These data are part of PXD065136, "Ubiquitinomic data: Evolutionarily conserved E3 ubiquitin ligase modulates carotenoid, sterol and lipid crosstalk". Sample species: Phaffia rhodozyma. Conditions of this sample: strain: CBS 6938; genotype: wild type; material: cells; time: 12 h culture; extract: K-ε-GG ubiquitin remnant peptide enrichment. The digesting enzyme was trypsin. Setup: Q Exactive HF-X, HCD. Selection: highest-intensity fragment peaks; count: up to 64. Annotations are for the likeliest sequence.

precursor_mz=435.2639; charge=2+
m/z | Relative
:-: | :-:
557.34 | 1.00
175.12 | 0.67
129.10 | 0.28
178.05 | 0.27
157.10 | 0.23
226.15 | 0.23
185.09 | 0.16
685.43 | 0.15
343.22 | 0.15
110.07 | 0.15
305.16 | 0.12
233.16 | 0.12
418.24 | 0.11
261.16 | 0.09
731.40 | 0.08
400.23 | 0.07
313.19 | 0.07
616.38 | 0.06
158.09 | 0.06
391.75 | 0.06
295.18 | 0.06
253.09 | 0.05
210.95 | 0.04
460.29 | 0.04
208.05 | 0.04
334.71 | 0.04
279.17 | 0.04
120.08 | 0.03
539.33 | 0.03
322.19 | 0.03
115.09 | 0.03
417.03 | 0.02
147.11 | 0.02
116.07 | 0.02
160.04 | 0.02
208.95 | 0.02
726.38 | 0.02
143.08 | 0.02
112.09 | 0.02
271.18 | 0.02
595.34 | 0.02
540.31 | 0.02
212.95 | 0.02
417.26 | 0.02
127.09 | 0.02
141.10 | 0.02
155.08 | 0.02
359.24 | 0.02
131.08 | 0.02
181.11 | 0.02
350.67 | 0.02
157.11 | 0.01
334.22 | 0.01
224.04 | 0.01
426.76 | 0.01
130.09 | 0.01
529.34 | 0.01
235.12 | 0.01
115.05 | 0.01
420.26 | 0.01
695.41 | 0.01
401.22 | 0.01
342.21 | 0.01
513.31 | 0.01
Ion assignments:
- 112.09: imm(R-17)
- 157.10: a(2)
- 157.11: y(1)-18
- 158.09: y(1)-17
- 175.12: y(1)
- 185.09: b(2)
- 226.15: internal PK
- 271.18: y(2)-17
- 279.17: y(5)^2
- 295.18: b(3)-18
- 313.19: b(3)
- 334.22: y(6)-18^2
- 334.71: y(6)-17^2
- 342.21: y(3)-17
- 343.22: y(6)^2
- 359.24: y(3)
- 391.75: y(7)^2
- 460.29: y(4)
- 539.33: y(5)-18
- 540.31: y(5)-17
- 557.34: y(5)
- 685.43: y(6)
- 695.41: b(7)
Sequences that fit:
* SPKPTALR (0.99)
Calculated mass: 868.5131 Da
Error: +0.2 ppm
Protein: Histone acetyltransferase SAGA, TRRAP/TRA1 component, PI-3 kinase superfamily (A0A0F7SLU9)
Taxon: Phaffia rhodozyma
Precursor neutral mass: 868.513 Da